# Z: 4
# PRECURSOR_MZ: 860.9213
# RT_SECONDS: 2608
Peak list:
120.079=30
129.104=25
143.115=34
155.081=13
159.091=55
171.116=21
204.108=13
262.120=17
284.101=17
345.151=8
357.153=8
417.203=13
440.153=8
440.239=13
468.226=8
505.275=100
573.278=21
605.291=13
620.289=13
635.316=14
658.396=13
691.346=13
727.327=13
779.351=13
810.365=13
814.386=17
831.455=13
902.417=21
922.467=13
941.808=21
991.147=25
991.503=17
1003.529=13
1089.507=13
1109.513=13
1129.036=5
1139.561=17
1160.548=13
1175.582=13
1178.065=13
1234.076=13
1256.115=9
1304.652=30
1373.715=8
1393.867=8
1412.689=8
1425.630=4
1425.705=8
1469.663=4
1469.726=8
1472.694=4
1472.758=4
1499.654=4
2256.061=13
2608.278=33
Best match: GIWNFTNPGVVSHNEILEMYKDYIDPNFK
Posterior probability: 0.90
Also possible: none
Molecular formula: C159H230N38O46S
Calculated monoisotopic mass: 3439.6547 Da
Intensity explained: 48%
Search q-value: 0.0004
Order taken from the database: G1-I2, W3-F5, T6-N7, G9-V10, S12-Y20, K21-D25, P26-K29
Fragment ions: {"505.275": "y4", "1139.561": "y9", "2256.061": "y18", "1178.065": "y19 2+", "1256.115": "y21 2+", "2608.278": "y22", "1304.652": "y22 2+", "941.808": "y24 3+", "171.116": "b2", "129.104": "y1-H2O", "143.115": "a2", "155.081": "internal PG", "262.120": "internal NF", "120.079": "Imm-F", "159.091": "Imm-W"}

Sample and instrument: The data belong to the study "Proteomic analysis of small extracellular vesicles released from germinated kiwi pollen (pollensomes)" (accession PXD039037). The specimen is from Actinidia chinensis. Sample details: material: extracellular vesicles from pollen; treatment: germinated pollen; medium: germination medium (10% sucrose, boric acid, calcium nitrate). Protease used: trypsin. Instrument for these spectra: TripleTOF 6600.